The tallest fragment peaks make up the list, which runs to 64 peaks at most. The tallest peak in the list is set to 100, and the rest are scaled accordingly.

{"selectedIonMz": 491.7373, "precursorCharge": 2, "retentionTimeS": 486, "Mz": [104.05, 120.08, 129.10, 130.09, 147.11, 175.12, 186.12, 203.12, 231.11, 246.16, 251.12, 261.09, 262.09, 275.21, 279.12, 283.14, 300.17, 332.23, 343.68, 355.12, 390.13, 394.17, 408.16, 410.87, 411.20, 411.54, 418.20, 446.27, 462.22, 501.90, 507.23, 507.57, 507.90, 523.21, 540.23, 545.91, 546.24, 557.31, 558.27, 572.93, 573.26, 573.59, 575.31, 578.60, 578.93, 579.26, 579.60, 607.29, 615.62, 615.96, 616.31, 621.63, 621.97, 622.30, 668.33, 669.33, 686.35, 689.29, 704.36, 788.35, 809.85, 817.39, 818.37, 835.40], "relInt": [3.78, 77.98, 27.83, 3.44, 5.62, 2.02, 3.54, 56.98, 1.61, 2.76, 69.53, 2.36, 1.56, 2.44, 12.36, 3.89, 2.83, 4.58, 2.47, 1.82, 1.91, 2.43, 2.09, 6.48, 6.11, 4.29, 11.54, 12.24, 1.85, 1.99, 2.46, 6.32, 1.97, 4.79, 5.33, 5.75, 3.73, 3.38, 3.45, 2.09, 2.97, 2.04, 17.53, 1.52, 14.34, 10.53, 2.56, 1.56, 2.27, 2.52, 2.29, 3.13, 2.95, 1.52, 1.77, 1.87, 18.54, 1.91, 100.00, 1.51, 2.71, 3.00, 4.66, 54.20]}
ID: FMEENGKK - very high
Elemental formula: C42H67N11O14S
Calculated mass: 981.4590 Da
Mass error: +1.1 ppm
Matched intensity: 70%
Backbone bonds with an ion: 7 of 7
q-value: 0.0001
Protein match: Peptidyl-prolyl cis-trans isomerase (Amuc_1282, B2URM2)
Residues: 128-135
Species: Akkermansia muciniphila
Precursor neutral mass: 981.460 Da
Stretches of unproven order: none
Explained peaks:
704.36 → y6
120.08 → Imm-F
251.12 → a2
835.40 → y7
129.10 → y1-H2O
686.35 → y6-H2O
575.31 → y5
279.12 → b2
446.27 → y4
418.20 → y7²⁺
147.11 → y1
332.23 → y3
104.05 → Imm-M
186.12 → internal GK
130.09 → y1-NH3
557.31 → y5-H2O
817.39 → y7-H2O
300.17 → internal NGK
343.68 → y6-H2O²⁺
275.21 → y2
261.09 → internal ME
408.16 → b3
390.13 → internal MEE

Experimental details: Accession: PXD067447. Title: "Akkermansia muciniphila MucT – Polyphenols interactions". The sample was prepared from Akkermansia muciniphila ATCC BAA-835. The peptides result from digestion with trypsin. Spectra were acquired by HCD fragmentation; the instrument was Orbitrap Exploris 480.